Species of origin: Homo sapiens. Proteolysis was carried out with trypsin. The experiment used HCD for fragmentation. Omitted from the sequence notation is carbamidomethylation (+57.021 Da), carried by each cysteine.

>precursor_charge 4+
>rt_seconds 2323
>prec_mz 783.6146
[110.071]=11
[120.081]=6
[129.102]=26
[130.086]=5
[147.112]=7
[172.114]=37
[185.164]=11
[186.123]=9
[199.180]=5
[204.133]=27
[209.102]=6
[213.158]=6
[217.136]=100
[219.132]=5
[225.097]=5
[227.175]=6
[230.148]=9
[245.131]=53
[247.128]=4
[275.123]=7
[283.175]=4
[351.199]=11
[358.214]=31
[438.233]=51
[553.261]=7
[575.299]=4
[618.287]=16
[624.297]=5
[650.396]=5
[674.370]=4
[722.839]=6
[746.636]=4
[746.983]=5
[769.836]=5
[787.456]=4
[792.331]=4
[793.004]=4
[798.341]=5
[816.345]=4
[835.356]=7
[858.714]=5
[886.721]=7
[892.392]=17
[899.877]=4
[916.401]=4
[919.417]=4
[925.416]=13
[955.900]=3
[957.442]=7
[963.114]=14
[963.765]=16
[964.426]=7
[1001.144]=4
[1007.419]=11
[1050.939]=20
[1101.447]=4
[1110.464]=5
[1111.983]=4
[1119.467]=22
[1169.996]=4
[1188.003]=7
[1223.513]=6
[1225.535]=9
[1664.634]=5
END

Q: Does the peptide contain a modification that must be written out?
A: Modifications to report: none.

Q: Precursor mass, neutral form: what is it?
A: The neutral mass is 3130.429 Da, from (m/z − 1.00728) × 4.

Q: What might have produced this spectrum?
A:
- MLLVTKAHHSSQEMSSEYREYADSFGK (confidence 99%)

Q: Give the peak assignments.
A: 110.071: imm(H); 120.081: imm(F); 129.102: y1-H2O; 130.086: y1-NH3; 147.112: y1; 185.164: internal LV-CO; 186.123: y2-H2O; 199.180: internal LL-CO; 204.133: y2; 209.102: internal AH; 213.158: internal LV; 217.136: a2; 225.097: internal HS; 227.175: internal LL; 230.148: internal TK; 245.131: b2; 247.128: internal HH-CO; 275.123: internal HH; 351.199: y3; 358.214: b3; 438.233: y4; 553.261: y5; 618.287: y10++; 624.297: y6; 769.836: y13++; 792.331: y20+++; 835.356: y14++; 858.714: y22+++; 892.392: y23+++; 899.877: y15++; 916.401: y8; 925.416: y24+++; 963.114: y25+++; 1007.419: y17++; 1050.939: y18++; 1110.464: y19-H2O++; 1119.467: y19++; 1188.003: y20++; 1223.513: y21++

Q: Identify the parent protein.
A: Ethanolamine-phosphate cytidylyltransferase (PCYT2, Q99447), residues 153 to 179.